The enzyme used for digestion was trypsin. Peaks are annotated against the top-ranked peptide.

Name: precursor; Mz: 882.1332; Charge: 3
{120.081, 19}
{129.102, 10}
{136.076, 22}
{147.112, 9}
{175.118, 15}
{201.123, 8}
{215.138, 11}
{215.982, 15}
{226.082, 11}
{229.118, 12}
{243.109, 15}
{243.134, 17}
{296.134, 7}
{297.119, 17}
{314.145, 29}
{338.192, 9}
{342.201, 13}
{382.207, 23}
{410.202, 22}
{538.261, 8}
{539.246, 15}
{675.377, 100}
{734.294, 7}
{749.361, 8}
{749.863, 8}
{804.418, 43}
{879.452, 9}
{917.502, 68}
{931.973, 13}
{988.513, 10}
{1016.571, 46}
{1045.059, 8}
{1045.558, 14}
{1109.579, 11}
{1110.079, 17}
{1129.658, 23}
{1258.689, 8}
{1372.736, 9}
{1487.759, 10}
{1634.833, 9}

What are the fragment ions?
175.118 y1 +R, 675.377 y6, 338.192 y6++, 804.418 y7 +E, 917.502 y8 +L, 1016.571 y9 +V, 1129.658 y10 +I, 1258.689 y11 +E, 1372.736 y12 +N, 1487.759 y13 +D, 1634.833 y14 +F, 931.973 y16++ +DL, 988.513 y17++ +L, 1045.059 y18++ +L, 1109.579 y19++ +E, 243.109 b2 +QN, 314.145 b3 +A, 226.082 b2-NH3, 296.134 b3-H2O, 297.119 b3-NH3, 410.202 b4-NH3, 538.261 b5-H2O, 539.246 b5-NH3, 879.452 b8-H2O, 201.123 internal-LD-CO, 215.138 internal-IE-CO, 229.118 internal-LD, 243.134 internal-IE, 342.201 internal-LLD, 120.081 immonium F, 1045.558 y18++ 13C, 1110.079 y19++ 13C

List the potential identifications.
QNAIELLDLFDNEIVLEPSSTKR - 99%

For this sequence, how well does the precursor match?
Error +0.8 ppm vs. calculated m/z 882.1325.

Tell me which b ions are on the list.
b2 and b3.

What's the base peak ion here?
The signal at m/z 675.377 corresponds to y6, namely the last 6 residues (PSSTKR), charge 1+.